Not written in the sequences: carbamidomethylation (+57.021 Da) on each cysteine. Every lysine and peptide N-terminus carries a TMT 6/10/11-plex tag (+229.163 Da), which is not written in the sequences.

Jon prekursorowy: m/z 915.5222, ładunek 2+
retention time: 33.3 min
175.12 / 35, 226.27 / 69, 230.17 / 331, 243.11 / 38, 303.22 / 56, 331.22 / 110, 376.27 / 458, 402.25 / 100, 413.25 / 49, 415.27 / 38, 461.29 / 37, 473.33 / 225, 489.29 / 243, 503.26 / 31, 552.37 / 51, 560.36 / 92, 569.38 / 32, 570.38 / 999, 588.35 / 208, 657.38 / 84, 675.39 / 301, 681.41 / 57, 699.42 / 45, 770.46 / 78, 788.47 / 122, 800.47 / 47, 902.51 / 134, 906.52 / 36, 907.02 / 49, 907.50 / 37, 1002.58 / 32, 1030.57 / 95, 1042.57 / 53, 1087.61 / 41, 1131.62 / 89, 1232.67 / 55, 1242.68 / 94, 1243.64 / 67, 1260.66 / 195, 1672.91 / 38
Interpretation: TASVSINQTEPPK
Probability correct: 99%
Next best: nothing close
Modified residues: only the fixed ones | Calculated monoisotopic mass: 1829.0300 Da | Matched intensity: 93% | Protein match: Ephrin type-A receptor 2 (EPHA2, P29317) | Residues: 429-441 | Measured neutral mass: 1829.030 Da
Labelled peaks:
376.27  y1
473.33  y2
570.38  y3
699.42  y4
800.47  y5
1042.57  y7
1242.68  y9
331.22  b1
402.25  b2
489.29  b3
588.35  b4
675.39  b5
788.47  b6
902.51  b7
1030.57  b8
1131.62  b9
1260.66  b10
552.37  y3-18
681.41  y4-18
657.38  b5-18
770.46  b6-18
1243.64  b10-17
303.22  a1
461.29  a3
560.36  a4
1002.58  a8
1232.67  a10
906.52  prec-18^2
907.02  prec-17^2
243.11  internal-NQ
230.17  intact tag

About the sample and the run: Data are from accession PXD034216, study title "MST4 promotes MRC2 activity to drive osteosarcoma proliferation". Source species: Homo sapiens. Sample conditions: strain: SaOS-2; material: osteosarcoma cells; tmt mix: MST4 overexpression and empty vector control, three replicates each. The digestion used trypsin. The measurements used Orbitrap Fusion as the mass spectrometer and HCD for fragmentation.